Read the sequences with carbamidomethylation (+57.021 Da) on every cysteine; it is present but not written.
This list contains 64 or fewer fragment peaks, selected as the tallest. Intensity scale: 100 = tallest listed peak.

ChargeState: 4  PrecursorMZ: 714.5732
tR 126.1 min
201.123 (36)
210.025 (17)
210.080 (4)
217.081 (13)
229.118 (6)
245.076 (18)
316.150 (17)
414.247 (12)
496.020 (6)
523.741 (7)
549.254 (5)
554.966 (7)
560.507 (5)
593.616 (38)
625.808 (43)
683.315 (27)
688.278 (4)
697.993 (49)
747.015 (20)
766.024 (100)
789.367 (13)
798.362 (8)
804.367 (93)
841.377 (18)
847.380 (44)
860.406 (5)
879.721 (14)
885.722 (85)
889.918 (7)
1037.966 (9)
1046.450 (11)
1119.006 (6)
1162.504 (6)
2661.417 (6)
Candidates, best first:
1. SLDEN[Deamidated]GFPTDARADDYARWMEAPAR (80%)
What each peak is:
y4: 414.247
y7: 860.406
y10(2+): 625.808
y11(2+): 683.315
y15(2+): 889.918
y15(3+): 593.616
y18(3+): 697.993
y19(3+): 747.015
y20(3+): 766.024
y21(3+): 804.367
y22(3+): 847.380
y23(3+): 885.722
b2: 201.123
b3: 316.150
y18-NH3(2+): 1037.966
TD internal: 217.081
LD internal: 229.118
DE internal: 245.076

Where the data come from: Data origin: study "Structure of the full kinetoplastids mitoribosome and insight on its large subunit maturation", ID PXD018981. The study's record names Leishmania tarentolae and Trypanosoma cruzi cruzi. Digestion: trypsin. Instrument = Q Exactive.